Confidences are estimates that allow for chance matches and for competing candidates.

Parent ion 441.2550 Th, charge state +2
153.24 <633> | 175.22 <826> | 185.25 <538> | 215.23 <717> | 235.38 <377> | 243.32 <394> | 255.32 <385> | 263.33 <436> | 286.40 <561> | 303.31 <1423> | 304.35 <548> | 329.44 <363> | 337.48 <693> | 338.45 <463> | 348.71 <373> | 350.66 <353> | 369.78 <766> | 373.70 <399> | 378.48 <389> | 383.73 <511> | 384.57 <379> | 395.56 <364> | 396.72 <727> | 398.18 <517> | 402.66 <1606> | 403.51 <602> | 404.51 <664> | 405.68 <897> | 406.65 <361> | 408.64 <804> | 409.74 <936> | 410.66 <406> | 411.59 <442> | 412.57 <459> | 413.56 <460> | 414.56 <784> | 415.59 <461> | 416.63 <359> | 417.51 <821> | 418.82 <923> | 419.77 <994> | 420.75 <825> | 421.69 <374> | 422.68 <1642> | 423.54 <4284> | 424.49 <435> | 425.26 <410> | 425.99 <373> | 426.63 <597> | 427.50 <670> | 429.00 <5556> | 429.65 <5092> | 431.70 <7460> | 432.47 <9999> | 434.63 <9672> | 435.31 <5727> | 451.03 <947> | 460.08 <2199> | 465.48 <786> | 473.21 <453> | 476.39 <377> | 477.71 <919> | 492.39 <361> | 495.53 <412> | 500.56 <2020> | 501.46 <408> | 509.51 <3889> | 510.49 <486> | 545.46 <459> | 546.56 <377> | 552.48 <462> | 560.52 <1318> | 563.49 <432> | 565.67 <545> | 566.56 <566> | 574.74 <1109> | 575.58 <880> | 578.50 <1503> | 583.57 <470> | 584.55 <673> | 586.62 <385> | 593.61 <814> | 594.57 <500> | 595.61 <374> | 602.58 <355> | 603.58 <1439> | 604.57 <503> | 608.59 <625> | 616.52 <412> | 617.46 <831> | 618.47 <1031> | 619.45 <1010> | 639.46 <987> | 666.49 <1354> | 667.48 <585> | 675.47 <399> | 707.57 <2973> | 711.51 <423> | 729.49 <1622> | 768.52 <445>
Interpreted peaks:
153.24: y1 +K(+6)
337.48: y3 +AI
465.48: y4 +Q
578.50: y5 +L
707.57: y6 +E
175.22: b2 +SS
545.46: b5 +ELQ
616.52: b6 +A
729.49: b7 +I
711.51: b7-H2O
432.47: precursor-H2O(2+)
Candidates:
- SSELQAIK(+6) (0.65)
- other (0.35)
Neutral mass: 880.495 Da

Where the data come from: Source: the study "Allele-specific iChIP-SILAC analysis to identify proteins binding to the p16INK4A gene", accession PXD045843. This sample is of Homo sapiens origin. Sample conditions: strain: HCT116; material: cells; treatment: anti-FLAG immunoprecipitation (iChIP of p16INK4A locus). Proteins were proteolysed with trypsin. Recorded with CID fragmentation (instrument: LTQ Orbitrap Velos). Fragment m/z values are accurate only to about 0.5.